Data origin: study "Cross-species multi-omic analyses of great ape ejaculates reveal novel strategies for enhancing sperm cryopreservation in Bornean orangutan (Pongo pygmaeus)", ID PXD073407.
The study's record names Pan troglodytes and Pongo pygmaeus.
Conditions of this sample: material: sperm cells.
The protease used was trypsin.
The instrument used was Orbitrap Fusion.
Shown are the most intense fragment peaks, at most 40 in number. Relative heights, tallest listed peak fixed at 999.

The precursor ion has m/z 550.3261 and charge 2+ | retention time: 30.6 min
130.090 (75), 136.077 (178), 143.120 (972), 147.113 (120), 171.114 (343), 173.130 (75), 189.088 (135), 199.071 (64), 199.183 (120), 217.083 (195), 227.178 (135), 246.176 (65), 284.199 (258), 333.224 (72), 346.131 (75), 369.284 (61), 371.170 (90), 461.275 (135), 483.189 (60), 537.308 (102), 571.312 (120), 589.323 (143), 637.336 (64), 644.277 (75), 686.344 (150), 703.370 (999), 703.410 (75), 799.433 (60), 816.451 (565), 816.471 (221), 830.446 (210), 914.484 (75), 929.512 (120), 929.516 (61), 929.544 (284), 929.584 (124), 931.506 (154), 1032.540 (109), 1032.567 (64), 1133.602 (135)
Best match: GLLINQQSVK, 99%
Formula: C48H86N14O15; Precursor mass error: -1.9 ppm; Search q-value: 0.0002; Measured neutral mass: 1098.638 Da
Marked peaks:
130.090 75 ?
136.077 178 ?
143.120 972 a2
147.113 120 y1
171.114 343 b2
173.130 75 ?
189.088 135 ?
199.071 64 ?
199.183 120 int LL-CO
217.083 195 ?
227.178 135 int LL
246.176 65 y2
284.199 258 b3
333.224 72 ?
346.131 75 ?
369.284 61 ?
371.170 90 int NQQ
461.275 135 y4
483.189 60 ?
537.308 102 ?
571.312 120 y5-H2O
589.323 143 y5
637.336 64 ?
644.277 75 ?
686.344 150 y6-NH3
703.370 999 y6
703.410 75 ?
799.433 60 y7-NH3
816.451 565 y7
816.471 221 ?
830.446 210 ?
914.484 75 ?
929.512 120 ?
929.516 61 ?
929.544 284 y8
929.584 124 ?
931.506 154 ?
1032.540 109 ?
1032.567 64 ?
1133.602 135 ?